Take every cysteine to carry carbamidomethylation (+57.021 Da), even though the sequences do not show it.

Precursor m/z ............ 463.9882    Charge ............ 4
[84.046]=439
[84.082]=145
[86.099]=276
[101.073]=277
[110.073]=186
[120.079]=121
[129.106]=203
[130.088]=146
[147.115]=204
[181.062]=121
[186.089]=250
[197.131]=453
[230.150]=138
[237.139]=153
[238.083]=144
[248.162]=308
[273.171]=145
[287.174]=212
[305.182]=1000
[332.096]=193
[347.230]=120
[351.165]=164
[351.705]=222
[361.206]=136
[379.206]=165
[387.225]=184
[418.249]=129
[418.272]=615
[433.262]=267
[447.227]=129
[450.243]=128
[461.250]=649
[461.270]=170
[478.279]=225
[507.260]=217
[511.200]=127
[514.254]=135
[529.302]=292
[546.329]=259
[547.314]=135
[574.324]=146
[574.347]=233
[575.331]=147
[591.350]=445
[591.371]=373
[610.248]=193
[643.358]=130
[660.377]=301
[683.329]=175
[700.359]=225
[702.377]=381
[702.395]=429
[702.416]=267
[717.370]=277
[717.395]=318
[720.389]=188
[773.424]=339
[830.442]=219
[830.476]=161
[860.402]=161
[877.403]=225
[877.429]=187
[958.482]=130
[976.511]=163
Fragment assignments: 84.046 [imm. E-H2O] | 84.082 [imm. K-NH3] | 86.099 [imm. L/I] | 101.073 [imm. Q] | 110.073 [imm. H] | 130.088 [y1-NH3] | 147.115 [y1] | 186.089 [internal GQ] | 230.150 [y2-H2O] | 248.162 [y2] | 287.174 [y3-H2O] | 305.182 [y3] | 351.705 [b6-H2O 2+] | 387.225 [b7-H2O 2+] | 418.272 [y4] | 461.250 [b4-H2O] | 478.279 [internal VHIQ] | 529.302 [y5-NH3] | 546.329 [y5] | 574.324 [b5-H2O] | 643.358 [y6-NH3] | 660.377 [y6] | 700.359 [y7-NH3] | 702.395 [b6-H2O] | 717.395 [y7] | 773.424 [b7-H2O] | 830.442 [b8-H2O] | 860.402 [y8-NH3] | 877.429 [y8] | 976.511 [b9]
Top hit: EIVHIQAGQCGNQIGTK - 0.99
Modified residues: only the fixed ones; Chemical formula: C77H129N25O26S; Calculated monoisotopic mass: 1851.9261 Da; Precursor error: -1.3 ppm; Cleavages seen: 8 of 16; Protein: Tubulin beta-6 chain (TUBB6, Q9BUF5); Location: 3-19; Taxon: Homo sapiens; Observed mass: 1851.924 Da; Order not shown by the fragments: E1-Q9

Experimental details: Taxon: Homo sapiens. Deep one-shot shotgun proteome profiling of an adult human dermal fibroblast cell line using a two-meter monolithic silica C18 capillary column without prefractionation. Triplicate measurements were merged to build a customised protein database for a project on iPS cells. Tryptic digest of 4 µg cell lysate injected directly on a 2 m, 100 µm i.d. monolithic silica C18 capillary column; 8 h gradient at 500 nL/min; TripleTOF 5600; UniProt search, 1% FDR. Cleaved with trypsin. Acquisition instrument: TripleTOF 5600.